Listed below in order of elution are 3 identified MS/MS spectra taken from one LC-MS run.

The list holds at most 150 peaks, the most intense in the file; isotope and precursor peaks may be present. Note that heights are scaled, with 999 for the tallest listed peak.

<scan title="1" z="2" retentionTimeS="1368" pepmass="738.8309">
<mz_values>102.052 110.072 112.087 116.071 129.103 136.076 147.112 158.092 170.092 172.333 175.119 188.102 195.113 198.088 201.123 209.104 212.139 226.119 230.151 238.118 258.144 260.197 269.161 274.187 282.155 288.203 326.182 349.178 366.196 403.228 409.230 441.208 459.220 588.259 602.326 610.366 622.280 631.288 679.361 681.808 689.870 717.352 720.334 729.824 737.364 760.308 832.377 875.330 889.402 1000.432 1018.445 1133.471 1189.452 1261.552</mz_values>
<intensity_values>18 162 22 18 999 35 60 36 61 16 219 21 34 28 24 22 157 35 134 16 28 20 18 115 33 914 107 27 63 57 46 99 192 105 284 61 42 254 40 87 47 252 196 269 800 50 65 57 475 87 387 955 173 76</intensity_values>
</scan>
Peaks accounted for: y1+ +R = 175.12 | y2+ +L = 288.20 | y3+ +D = 403.23 | y5+ +AQ = 602.33 | y6+ +D = 717.35 | y7+ +D = 832.38 | y8+ +G = 889.40 | y9+ +E = 1018.45 | y10+ +D = 1133.47 | y11+ +K = 1261.55 | y11++ = 631.29 | y12++ +T = 681.81 | b5+ = 459.22 | b6+ +E = 588.26 | b8+ +GD = 760.31 | b9+ +D = 875.33 | b12+ +AQD = 1189.45 | y1-NH3+ = 158.09 | y9-H2O+ = 1000.43 | y11-H2O++ = 622.28 | b3-H2O+ = 198.09 | b4-H2O+ = 326.18 | b5-H2O+ = 441.21 | a3+ = 188.10 | parent-H2O++ = 729.82 | int TK-H2O = 212.14 | int TK = 230.15 | Imm-R-NH3 = 112.09
Peptide: GGTKDEGDDAQDLR [99%]
Molecular formula: C57H93N19O27

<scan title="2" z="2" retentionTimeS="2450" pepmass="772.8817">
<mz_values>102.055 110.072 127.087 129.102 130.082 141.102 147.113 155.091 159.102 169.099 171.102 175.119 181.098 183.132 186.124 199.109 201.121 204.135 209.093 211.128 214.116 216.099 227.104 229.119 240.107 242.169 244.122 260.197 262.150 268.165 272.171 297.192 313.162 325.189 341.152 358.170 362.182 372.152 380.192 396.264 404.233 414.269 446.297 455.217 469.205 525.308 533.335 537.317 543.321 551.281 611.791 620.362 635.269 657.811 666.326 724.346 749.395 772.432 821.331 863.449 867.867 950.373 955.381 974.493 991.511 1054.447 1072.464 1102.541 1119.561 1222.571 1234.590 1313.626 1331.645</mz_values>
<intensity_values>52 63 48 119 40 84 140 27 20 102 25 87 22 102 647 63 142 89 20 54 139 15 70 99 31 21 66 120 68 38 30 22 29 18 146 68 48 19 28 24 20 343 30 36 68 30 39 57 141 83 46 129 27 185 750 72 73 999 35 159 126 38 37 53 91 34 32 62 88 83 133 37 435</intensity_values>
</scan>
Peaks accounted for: y1+ +K = 147.11 | y2+ +L = 260.20 | y4+ +SV = 446.30 | y5+ +S = 533.34 | y6+ +S = 620.36 | y8+ +NE = 863.45 | y9+ +Q = 991.51 | y10+ +Q = 1119.56 | y11+ +D = 1234.59 | y12+ +P = 1331.65 | y12++ = 666.33 | b2+ +NV = 214.12 | y1-H2O+ = 129.10 | y10-NH3+ = 1102.54 | y10-H2O++ = 551.28 | y12-H2O+ = 1313.63 | y12-NH3++ = 657.81 | a2+ = 186.12 | int DQQ = 372.15 | int PDQQ = 469.21 | Imm-E = 102.06
Peptide: NVPDQQNESSSVLK [99%]
Molecular formula: C63H105N19O26

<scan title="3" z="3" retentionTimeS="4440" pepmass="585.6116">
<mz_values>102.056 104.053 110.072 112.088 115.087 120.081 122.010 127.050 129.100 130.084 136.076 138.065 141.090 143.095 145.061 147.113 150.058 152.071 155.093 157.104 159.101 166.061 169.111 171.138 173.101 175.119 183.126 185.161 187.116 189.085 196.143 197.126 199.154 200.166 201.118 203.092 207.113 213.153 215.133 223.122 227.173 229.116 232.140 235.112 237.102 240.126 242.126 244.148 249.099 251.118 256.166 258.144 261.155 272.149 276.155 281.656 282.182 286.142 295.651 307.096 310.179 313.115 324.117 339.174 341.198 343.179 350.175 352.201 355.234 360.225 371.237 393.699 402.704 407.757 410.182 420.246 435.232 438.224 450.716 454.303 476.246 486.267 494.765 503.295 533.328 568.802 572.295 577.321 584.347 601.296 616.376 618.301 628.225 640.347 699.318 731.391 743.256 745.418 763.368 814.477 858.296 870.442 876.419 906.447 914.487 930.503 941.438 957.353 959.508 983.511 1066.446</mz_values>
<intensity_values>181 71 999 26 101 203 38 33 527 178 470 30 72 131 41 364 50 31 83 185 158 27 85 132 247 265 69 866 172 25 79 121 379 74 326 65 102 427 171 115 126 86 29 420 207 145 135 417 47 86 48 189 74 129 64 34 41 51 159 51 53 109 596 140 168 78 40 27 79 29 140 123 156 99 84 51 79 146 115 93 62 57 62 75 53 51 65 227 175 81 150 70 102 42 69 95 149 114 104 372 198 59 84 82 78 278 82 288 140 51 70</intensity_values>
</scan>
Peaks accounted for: y1+ +K = 147.11 | y2+ +E = 276.16 | y9+ = 1066.45 | b3+ +HTI = 352.20 | b7++ = 402.70 | b8++ +A = 438.22 | b9++ +I = 494.77 | y1-NH3+ = 130.08 | y2-H2O+ = 258.14 | b4-H2O+ = 435.23 | b5-H2O+ = 572.30 | b7-H2O++ = 393.70 | Imm-E = 102.06 | Imm-H = 110.07
Peptide: HTITHVDAIVNEC(+45.99)EK [99%]
Molecular formula: C73H119N21O25S2

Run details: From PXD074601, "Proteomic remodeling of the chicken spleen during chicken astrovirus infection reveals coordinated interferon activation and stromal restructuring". Sample source (organism): Gallus gallus. The study asks how chicken astrovirus infection, linked to white chick syndrome, changes the spleen proteome. Twenty-one-day-old specific-pathogen-free White Leghorn chickens were orally infected with the virus or given PBS, and spleens taken 4 days later were compared by label-free quantitative proteomics and integrated with earlier RNA-seq data. Sample details: strain: specific-pathogen-free White Leghorn; material: spleen; time: 4 days post-infection. Digestion enzyme: trypsin. The data come from Q Exactive.